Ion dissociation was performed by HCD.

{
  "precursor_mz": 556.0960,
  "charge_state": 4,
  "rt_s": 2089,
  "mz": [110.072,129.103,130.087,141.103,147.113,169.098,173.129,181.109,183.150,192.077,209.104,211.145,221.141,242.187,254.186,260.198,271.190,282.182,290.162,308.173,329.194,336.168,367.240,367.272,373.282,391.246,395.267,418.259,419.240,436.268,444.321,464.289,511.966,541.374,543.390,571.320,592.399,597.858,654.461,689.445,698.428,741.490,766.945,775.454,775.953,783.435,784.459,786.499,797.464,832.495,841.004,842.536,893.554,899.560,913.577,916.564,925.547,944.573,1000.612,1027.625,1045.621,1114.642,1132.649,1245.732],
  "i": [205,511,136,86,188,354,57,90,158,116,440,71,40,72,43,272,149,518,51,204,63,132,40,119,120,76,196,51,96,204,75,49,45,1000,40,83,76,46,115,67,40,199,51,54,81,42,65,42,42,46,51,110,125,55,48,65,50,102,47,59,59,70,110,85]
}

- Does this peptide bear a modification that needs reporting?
  No modification to report.

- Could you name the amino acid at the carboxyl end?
  K, lysine.

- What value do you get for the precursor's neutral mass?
  From (m/z − 1.00728) × 4 we get 2220.355 Da.

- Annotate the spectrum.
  {"147.113": "y1 +K", "260.198": "y2 +L", "373.282": "y3 +I", "444.321": "y4 +A", "541.374": "y5 +P", "271.190": "y5 2+", "654.461": "y6 +I", "741.490": "y7 +S", "842.536": "y8 +T", "913.577": "y9 +A", "1000.612": "y10 +S", "597.858": "y12 2+ +PP", "893.554": "y17 2+", "698.428": "y20 3+ +VAH", "436.268": "b4", "899.560": "b8", "784.459": "b15 2+", "841.004": "b16 2+ +I", "129.103": "y1-H2O", "130.087": "y1-NH3", "242.187": "y2-H2O", "211.145": "b2-NH3", "282.182": "b3-NH3", "141.103": "b3-H2O 2+", "418.259": "b4-H2O", "419.240": "b4-NH3", "775.454": "b15-H2O 2+", "775.953": "b15-NH3 2+", "832.495": "b16-NH3 2+", "169.098": "int(PA)", "181.109": "int(AH-CO)", "209.104": "int(AH)", "308.173": "int(VAH)", "395.267": "int(IPAI)", "592.399": "int(PIRPK)", "689.445": "int(PIRPKP)", "110.072": "imm(H)"}

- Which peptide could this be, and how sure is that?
  KVAHPIRPKPPSATSIPAILK
Confidence: near certain, 99%

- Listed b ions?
  b4, b8, b15 and b16.

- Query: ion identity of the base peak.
  m/z 541.374 is y5: the last 5 residues (PAILK), charge 1+.

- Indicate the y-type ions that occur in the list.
  y1, y2, y3, y4, y5, y6, y7, y8, y9, y10, y12, y17 and y20.